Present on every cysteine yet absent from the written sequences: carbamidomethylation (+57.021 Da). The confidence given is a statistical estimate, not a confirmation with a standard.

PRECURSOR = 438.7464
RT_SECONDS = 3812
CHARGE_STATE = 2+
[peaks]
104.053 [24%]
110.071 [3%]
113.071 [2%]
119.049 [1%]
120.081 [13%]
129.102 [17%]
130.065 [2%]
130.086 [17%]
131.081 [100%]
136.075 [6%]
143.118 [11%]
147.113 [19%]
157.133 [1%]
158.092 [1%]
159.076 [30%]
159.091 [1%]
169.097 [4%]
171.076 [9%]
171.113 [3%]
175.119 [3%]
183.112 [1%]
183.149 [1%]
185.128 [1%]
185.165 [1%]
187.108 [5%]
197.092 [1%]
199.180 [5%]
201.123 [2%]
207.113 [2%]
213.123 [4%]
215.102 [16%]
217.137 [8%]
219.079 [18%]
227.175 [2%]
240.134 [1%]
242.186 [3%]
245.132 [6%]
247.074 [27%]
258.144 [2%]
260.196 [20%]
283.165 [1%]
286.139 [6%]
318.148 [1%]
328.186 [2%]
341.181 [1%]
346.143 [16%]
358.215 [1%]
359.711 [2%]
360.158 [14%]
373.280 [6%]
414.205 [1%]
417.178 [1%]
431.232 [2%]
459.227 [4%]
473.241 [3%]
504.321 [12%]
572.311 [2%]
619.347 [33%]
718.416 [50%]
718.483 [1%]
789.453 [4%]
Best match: SAVDMLLK
P(correct): 99%
Theoretical neutral mass: 875.4786 Da; Bonds covered: 7 of 7; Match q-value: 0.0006; Order not fixed by the main ion series: none
Labelled peaks: 147.113 y1, 260.196 y2, 373.280 y3, 504.321 y4, 619.347 y5, 718.416 y6, 359.711 y6^2+, 789.453 y7, 159.076 b2, 258.144 b3, 129.102 y1-H2O, 130.086 y1-NH3, 242.186 y2-H2O, 240.134 b3-H2O, 131.081 a2, 143.118 int AV-CO, 171.113 int AV, 187.108 int VD-CO, 199.180 int LL-CO, 215.102 int VD, 217.137 int ML-CO, 219.079 int DM-CO, 227.175 int LL, 245.132 int ML, 247.074 int DM, 286.139 int AVD, 346.143 int VDM, 358.215 int MLL, 360.158 int DML, 417.178 int AVDM, 459.227 int VDML, 473.241 int DMLL, 104.053 imm(M)

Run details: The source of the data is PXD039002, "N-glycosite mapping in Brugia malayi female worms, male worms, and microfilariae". Material from Brugia malayi was analysed. Conditions of this sample: material: microfilariae; time: microfilariae; treatment: PNGase F deglycosylation in 18O water; extract: total tryptic peptides (no enrichment). Proteins were proteolysed with trypsin. For these measurements the instrument was Q Exactive and fragmentation was done by HCD.